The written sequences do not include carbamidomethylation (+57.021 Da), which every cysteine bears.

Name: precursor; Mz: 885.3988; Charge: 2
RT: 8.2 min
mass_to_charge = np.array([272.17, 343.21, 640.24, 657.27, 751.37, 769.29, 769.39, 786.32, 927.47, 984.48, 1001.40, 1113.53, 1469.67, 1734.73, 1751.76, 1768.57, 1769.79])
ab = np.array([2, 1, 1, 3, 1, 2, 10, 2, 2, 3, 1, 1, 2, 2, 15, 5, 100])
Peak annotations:
272.17  y2 +PR
343.21  y3 +A
769.39  y7
927.47  y9 +GT
984.48  y10 +G
1113.53  y11 +E
1469.67  y14 +NNQ
657.27  b5
786.32  b6 +E
1001.40  b9 +GGT
751.37  y7-H2O
640.24  b5-NH3
769.29  b6-NH3
1769.79  parent
First choice: WNNNQEGGTPQNSAPR, 90%
Mods: none | Formula: C72H108N26O27 | Calculated monoisotopic mass: 1768.7877 Da | Precursor mass error: -2.6 ppm | Bond coverage: 7 of 15 | From protein: Transcription termination factor Rho (rho, B2UQ10) | Residues: 271-286 | Observed mass: 1768.783 Da

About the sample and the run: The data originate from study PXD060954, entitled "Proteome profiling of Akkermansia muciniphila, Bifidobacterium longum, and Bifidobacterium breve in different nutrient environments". Sample origin: Akkermansia muciniphila ATCC BAA-835. Experimental condition: strain: ATCC BAA-835; treatment: monoculture; medium: BHI base medium; material: cell pellet; time: 24 h. Enzyme: trypsin. Which instrument? timsTOF Pro.